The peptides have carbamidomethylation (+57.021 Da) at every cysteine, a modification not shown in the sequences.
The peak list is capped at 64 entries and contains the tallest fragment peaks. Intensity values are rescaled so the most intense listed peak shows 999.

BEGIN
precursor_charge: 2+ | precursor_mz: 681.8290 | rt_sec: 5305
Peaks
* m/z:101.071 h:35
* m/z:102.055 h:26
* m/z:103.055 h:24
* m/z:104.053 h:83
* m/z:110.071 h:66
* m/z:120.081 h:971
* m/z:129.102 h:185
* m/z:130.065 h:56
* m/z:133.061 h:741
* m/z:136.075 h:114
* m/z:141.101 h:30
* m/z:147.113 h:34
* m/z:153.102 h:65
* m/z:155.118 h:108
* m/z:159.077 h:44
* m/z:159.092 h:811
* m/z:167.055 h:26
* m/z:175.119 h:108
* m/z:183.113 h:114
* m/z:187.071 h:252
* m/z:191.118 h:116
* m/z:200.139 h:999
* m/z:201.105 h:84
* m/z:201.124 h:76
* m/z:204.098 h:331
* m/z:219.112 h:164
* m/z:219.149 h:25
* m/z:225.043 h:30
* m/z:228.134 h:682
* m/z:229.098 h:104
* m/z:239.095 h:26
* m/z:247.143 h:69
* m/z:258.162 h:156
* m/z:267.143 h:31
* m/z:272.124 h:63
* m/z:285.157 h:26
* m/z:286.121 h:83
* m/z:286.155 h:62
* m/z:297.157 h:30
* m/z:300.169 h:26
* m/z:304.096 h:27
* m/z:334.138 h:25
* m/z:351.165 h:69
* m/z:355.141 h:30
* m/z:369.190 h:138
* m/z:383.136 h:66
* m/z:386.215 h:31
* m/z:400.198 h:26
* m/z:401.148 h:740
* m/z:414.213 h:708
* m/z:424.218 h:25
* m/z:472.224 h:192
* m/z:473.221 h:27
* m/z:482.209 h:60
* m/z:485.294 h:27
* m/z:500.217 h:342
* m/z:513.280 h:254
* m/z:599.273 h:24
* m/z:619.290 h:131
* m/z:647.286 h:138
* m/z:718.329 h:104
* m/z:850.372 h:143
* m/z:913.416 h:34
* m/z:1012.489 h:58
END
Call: NIWVPMGDVFAN [almost certain]
PTMs: none; Formula: C63H91N15O17S; Precursor mass error: -0.3 ppm; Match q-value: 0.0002; Order not fixed by the main ion series: N1-I2, P5-D8
Peak assignments: imm. M 104.05, imm. F 120.08, y1 133.06, imm. W 159.09, y2-NH3 187.07, int. FA-CO 191.12, a2 200.14, int. PM-CO 201.11, y2 204.10, int. FA 219.11, int. VF-CO 219.15, b2 228.13, int. PM 229.10, int. VF 247.14, int. GDV 272.12, int. PMG 286.12, int. WV 286.16, int. IW 300.17, int. MGD 304.10, y3-NH3 334.14, y3 351.17, a3 386.22, int. PMGD 401.15, b3 414.21, int. PMGDV 500.22, b4 513.28, int. PMGDVF 647.29, y8 850.37, b8 913.42, b9 1012.49

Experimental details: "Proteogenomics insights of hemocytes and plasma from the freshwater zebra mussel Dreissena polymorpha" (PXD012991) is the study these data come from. In terms of species, the sample is from Dreissena polymorpha. Proteogenomic study of zebra mussel hemolymph combining RNA-seq-derived protein databases with shotgun proteomics to discover immune proteins in hemocytes and plasma. Four hemolymph-derived protein samples were analysed. The sample was digested using trypsin. Source instrument: Q Exactive.